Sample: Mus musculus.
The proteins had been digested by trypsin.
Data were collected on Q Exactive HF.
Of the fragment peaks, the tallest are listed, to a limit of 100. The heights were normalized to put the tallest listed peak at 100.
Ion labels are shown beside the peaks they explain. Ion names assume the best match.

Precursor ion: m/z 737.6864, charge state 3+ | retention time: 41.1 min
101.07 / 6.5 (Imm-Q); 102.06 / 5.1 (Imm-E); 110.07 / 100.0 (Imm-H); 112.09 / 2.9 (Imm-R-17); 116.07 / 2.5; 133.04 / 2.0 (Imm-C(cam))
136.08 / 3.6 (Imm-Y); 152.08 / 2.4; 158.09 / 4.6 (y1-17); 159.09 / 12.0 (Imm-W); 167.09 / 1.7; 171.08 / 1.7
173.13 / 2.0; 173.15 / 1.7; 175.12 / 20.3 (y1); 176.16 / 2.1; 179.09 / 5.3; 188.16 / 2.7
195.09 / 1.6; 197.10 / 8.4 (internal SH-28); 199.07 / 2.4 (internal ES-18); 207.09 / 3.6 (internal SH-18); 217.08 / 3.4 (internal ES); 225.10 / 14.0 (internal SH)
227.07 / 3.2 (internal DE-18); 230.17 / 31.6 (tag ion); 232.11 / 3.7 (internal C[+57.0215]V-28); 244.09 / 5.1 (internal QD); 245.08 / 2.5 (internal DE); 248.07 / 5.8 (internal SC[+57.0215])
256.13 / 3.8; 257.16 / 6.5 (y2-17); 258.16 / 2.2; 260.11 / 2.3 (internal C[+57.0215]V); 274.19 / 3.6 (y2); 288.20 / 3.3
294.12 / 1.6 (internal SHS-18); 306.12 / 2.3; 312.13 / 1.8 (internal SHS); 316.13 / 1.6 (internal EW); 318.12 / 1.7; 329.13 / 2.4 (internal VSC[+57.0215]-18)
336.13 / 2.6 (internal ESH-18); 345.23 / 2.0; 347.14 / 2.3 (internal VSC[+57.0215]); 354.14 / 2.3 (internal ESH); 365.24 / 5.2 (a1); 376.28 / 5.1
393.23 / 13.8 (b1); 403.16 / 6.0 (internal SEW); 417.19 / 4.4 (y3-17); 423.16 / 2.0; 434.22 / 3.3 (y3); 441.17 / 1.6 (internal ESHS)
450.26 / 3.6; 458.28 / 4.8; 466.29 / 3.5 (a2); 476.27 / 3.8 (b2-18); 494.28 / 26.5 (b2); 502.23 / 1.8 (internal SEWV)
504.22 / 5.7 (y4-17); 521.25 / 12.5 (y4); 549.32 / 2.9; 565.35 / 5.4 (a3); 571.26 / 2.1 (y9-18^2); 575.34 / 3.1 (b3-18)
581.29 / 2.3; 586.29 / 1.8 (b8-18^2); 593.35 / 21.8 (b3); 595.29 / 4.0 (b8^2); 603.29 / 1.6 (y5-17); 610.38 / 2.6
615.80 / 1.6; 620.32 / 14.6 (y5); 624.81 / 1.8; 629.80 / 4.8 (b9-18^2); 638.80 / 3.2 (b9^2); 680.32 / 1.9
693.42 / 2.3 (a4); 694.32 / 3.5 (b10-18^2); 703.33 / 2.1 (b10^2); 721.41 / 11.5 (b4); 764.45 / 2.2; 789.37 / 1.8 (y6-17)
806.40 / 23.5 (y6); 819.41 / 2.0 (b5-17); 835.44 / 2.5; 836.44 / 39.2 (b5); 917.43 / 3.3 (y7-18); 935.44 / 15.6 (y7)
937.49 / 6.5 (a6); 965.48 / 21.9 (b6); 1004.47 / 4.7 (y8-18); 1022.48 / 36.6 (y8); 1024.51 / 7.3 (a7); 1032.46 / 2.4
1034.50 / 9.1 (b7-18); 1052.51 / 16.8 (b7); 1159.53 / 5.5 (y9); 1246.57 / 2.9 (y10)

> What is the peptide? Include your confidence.
[+229.1629]-YTVQDESHSEWVSC[+57.0215]VR (very high, 99%)

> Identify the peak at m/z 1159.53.
Peak m/z 1159.53 -> y9: the last 9 residues (HSEWVSCVR), charge 1+.